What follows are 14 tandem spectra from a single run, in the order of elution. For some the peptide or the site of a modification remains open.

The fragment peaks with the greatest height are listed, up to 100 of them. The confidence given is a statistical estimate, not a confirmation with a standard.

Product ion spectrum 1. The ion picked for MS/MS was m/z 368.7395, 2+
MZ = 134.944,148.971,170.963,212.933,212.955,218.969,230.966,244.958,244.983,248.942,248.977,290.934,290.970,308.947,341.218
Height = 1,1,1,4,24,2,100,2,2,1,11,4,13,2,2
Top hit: no confident match

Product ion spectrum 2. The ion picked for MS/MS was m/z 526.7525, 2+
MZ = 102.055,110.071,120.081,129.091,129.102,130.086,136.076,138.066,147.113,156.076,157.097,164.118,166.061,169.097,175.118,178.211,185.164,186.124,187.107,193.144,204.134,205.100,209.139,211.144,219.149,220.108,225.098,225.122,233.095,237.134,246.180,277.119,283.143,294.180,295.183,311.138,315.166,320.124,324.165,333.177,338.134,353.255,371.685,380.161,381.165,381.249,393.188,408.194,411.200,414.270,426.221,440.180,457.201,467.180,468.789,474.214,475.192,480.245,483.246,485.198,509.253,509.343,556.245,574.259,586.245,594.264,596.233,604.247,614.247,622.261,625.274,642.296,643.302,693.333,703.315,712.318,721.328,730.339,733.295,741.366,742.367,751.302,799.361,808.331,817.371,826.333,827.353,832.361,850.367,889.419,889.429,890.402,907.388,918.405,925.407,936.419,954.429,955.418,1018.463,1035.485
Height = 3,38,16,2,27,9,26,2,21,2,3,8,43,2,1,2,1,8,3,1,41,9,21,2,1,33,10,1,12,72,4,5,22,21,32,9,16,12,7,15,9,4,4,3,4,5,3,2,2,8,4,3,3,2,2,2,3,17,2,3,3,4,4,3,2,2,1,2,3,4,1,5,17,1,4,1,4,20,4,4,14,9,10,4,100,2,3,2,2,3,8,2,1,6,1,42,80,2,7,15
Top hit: no reliable match

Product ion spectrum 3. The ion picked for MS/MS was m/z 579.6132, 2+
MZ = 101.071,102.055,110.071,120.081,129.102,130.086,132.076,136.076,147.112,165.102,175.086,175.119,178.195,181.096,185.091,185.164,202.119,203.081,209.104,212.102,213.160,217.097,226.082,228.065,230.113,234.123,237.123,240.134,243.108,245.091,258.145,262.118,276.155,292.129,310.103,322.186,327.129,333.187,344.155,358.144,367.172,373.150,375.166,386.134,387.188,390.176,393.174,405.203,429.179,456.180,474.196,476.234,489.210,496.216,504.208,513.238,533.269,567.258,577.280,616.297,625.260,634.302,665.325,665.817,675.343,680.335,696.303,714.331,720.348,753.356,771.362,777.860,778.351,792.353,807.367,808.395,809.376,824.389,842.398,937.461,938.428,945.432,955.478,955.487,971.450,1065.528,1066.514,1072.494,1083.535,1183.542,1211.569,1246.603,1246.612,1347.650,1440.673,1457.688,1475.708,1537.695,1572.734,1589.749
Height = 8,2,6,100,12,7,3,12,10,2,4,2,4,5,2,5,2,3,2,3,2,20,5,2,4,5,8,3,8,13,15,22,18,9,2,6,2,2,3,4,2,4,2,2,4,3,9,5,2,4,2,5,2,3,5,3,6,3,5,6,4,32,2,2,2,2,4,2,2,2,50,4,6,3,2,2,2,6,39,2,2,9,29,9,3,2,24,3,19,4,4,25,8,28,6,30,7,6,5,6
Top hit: not identified

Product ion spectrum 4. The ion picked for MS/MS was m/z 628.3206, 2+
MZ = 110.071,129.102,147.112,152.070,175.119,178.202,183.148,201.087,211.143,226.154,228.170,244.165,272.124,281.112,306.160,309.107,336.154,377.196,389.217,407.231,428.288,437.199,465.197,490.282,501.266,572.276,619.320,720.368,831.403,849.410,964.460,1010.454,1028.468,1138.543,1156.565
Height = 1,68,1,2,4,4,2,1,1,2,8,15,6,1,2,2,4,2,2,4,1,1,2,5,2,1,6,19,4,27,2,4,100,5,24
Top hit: no reliable match

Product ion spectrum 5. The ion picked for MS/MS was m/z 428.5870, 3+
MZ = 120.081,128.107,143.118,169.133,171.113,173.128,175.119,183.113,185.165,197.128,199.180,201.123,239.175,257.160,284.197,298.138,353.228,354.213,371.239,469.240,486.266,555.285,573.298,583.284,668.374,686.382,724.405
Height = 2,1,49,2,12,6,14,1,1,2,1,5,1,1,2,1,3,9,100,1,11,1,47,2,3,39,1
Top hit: VARTIGISDVPR [40%]; VARTIGISVDPR [25%]
The peaks leave doubt about the order of one residue pair.
Fragment assignments for the first candidate: a2 (143.118) | internal VP-CO (169.133) | b2 (171.113) | internal IS-CO (173.128) | y1 (175.119) | internal IS-H2O (183.113) | internal VP (197.128) | internal IS (201.123) | internal IGI (284.197) | y3-H2O (353.228) | y3-NH3 (354.213) | y3 (371.239) | y4-NH3 (469.240) | y4 (486.266) | y5-H2O (555.285) | y5 (573.298) | y6-H2O (668.374) | y6 (686.382)

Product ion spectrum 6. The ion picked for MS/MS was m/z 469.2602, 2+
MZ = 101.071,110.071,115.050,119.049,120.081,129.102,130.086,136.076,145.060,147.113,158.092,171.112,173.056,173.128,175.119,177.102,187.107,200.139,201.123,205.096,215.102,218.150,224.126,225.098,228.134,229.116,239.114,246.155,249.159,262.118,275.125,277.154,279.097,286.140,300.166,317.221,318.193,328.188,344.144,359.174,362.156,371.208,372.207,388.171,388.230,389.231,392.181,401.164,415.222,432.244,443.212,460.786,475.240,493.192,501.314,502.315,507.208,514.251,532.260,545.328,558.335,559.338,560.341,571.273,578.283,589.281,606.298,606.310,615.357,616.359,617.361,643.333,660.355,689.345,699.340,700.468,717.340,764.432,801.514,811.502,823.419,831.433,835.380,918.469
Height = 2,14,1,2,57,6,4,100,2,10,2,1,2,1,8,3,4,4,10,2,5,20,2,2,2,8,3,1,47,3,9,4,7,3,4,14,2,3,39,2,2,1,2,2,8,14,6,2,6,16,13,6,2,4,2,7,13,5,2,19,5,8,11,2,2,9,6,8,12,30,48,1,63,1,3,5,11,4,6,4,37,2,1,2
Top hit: unassigned

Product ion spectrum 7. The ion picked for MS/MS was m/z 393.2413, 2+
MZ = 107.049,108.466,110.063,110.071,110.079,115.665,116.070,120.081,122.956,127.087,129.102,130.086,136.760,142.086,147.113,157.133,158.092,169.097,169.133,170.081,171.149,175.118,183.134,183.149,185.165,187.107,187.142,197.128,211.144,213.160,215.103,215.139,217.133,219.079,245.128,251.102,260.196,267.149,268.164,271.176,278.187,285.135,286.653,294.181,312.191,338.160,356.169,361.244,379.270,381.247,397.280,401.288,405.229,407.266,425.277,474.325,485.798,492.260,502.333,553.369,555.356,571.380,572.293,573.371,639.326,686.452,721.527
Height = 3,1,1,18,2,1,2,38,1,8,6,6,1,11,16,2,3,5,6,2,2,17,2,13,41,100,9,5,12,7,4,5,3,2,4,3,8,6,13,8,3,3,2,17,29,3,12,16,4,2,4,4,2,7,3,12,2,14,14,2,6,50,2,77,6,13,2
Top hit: DVPLTIK [85%]
Monoisotopic mass: 784.4695 Da
Share of listed intensity explained: 38%
Bond coverage: 5 of 6
Fragment assignments: y1-H2O (129.102) | y1-NH3 (130.086) | y1 (147.113) | a2 (187.107) | b2 (215.103) | y2 (260.196) | internal PLT-H2O (294.181) | internal PLT (312.191) | y3 (361.244) | internal PLTI (425.277) | y4 (474.325) | y5-H2O (553.369) | y5 (571.380)

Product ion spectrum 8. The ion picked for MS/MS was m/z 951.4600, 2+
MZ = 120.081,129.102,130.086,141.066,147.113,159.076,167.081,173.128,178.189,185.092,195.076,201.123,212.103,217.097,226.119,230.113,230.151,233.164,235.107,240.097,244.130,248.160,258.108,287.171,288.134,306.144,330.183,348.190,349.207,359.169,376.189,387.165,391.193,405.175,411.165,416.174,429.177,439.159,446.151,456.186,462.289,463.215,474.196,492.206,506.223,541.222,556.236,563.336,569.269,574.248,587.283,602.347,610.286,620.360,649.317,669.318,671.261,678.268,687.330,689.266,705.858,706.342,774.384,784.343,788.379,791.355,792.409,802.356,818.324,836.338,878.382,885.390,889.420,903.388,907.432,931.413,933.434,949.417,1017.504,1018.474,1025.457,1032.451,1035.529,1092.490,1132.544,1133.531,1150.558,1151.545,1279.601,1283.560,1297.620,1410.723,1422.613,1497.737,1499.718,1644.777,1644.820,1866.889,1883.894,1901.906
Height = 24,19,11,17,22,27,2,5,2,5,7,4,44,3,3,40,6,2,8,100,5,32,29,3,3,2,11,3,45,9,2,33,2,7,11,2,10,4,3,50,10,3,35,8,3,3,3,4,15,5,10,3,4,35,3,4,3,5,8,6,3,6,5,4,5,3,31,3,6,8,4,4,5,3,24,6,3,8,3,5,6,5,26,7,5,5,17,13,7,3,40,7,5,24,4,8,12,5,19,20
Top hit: unknown

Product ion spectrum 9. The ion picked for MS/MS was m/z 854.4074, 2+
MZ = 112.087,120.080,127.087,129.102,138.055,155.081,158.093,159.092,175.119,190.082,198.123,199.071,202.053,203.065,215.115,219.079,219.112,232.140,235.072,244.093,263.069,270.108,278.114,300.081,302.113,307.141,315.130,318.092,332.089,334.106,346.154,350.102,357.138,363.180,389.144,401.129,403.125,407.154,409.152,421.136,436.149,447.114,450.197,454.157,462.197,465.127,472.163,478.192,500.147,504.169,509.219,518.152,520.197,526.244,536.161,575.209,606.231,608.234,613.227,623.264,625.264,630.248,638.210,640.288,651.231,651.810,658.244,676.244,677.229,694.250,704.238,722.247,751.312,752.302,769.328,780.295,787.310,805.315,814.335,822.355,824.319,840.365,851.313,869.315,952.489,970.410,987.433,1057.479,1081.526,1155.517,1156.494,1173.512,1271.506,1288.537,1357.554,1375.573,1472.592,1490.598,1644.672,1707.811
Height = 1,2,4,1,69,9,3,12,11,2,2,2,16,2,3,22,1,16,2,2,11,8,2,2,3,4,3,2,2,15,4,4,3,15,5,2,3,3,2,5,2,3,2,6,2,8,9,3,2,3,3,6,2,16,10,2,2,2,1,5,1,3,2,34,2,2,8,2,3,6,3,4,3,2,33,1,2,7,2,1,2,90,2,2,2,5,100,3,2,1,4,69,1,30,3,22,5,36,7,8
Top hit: no confident match
Several fragments fit a peptide of similar m/z: AM[+15.9949]DSDWFAENYMGR (2+, m/z 854.84): y1 (175.119) | b2 (219.079) | y2 (232.140) | b3 (334.106) | y3 (363.180) | b4 (421.136) | y4 (526.244) | y5 (640.288) | b6 (722.247) | y6 (769.328) | y7 (840.365) | b7 (869.315) | y8 (987.433) | y9 (1173.512) | y10 (1288.537) | y11 (1375.573) | y12 (1490.598)

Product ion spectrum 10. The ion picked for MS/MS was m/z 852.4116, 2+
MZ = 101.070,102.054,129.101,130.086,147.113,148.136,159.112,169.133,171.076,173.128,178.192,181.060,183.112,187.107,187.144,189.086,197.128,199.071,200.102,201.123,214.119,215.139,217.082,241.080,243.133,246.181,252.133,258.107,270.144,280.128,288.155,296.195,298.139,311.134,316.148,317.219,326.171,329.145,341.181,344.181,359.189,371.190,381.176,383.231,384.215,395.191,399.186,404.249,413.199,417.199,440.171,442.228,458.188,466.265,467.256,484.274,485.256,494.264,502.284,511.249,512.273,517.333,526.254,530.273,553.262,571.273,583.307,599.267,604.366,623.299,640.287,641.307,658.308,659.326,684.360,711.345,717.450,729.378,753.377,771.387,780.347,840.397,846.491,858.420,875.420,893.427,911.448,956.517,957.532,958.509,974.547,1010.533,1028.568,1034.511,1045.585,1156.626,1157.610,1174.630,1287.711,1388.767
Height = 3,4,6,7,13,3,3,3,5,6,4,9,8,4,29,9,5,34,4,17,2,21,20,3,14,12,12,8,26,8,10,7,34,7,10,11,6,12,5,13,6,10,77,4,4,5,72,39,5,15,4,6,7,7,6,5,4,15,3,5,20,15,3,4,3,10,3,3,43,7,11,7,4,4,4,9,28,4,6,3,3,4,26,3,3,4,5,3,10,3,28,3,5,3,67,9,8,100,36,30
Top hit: not identified

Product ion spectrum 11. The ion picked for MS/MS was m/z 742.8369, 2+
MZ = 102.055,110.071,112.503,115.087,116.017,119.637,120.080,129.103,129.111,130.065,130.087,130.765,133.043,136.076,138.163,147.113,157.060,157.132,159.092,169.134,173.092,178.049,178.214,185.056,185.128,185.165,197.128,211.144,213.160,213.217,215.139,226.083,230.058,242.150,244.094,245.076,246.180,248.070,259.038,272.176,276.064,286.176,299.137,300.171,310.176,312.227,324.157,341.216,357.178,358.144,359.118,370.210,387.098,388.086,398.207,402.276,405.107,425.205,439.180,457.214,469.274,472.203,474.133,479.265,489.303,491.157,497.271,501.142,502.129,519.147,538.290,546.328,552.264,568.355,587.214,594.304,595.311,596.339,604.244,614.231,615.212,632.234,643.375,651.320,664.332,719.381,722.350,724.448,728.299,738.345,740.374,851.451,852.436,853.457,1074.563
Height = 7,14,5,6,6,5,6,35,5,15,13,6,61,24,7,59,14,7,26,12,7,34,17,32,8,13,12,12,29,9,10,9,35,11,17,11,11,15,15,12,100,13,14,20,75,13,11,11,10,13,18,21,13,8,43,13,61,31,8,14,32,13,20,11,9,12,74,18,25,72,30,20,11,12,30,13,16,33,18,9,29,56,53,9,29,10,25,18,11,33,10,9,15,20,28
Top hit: no peptide assigned

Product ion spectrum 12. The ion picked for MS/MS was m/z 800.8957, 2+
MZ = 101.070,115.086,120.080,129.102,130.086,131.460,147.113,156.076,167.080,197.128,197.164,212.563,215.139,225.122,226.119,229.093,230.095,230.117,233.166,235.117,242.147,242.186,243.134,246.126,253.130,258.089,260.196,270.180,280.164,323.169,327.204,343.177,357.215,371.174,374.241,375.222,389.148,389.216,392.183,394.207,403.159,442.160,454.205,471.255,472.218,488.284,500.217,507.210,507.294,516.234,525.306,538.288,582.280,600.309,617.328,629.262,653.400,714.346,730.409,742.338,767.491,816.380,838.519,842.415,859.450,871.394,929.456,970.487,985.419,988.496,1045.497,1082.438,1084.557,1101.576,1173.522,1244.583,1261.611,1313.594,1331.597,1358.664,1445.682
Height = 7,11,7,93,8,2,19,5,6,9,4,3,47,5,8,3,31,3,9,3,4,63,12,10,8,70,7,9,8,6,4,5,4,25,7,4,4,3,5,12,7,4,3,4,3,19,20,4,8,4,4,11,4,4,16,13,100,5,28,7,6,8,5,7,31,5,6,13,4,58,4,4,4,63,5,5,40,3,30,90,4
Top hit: ELPC[+57.0215]LEELENNLK [99%]
Monoisotopic mass: 1599.7814 Da
Share of listed intensity explained: 67%
Bond coverage: 11 of 12
Fragment assignments: y1-H2O (129.102) | y1-NH3 (130.086) | y1 (147.113) | a2 (215.139) | b2-H2O (225.122) | internal NN (229.093) | internal PC[+57.0215]-CO (230.095) | y2-H2O (242.186) | b2 (243.134) | internal PC[+57.0215] (258.089) | y2 (260.196) | y3-NH3 (357.215) | internal LPC[+57.0215] (371.174) | y3 (374.241) | y4-NH3 (471.255) | y4 (488.284) | b4 (500.217) | y5 (617.328) | internal PC[+57.0215]LEE (629.262) | a6 (714.346) | y6 (730.409) | b6 (742.338) | y7-NH3 (842.415) | y7 (859.450) | b7 (871.394) | y8-H2O (970.487) | y8 (988.496) | y9-NH3 (1084.557) | y9 (1101.576) | y10-NH3 (1244.583) | y10 (1261.611) | y11 (1358.664)

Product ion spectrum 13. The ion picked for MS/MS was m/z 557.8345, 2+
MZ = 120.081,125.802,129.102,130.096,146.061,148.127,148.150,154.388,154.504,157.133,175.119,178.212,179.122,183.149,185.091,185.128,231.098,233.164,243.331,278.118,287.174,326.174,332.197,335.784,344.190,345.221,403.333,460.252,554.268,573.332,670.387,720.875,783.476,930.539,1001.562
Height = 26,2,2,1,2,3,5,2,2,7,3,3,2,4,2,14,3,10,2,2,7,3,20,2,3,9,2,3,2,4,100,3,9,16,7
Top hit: LAFLPLDLGR [99%]
Monoisotopic mass: 1113.6546 Da
Share of listed intensity explained: 78%
Bond coverage: 8 of 9
Fragment assignments: imm(F) (120.081) | a2 (157.133) | y1 (175.119) | b2 (185.128) | y5²⁺ (287.174) | b3 (332.197) | y3 (345.221) | y4 (460.252) | y5 (573.332) | y6 (670.387) | y7 (783.476) | y8 (930.539) | y9 (1001.562)

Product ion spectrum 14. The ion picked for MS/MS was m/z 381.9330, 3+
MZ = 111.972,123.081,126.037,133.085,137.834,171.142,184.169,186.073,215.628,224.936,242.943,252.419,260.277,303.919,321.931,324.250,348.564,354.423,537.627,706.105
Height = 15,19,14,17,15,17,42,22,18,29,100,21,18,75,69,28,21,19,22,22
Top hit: unassigned

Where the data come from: Peptides were generated by digestion with trypsin. Instrument: Orbitrap Fusion Lumos.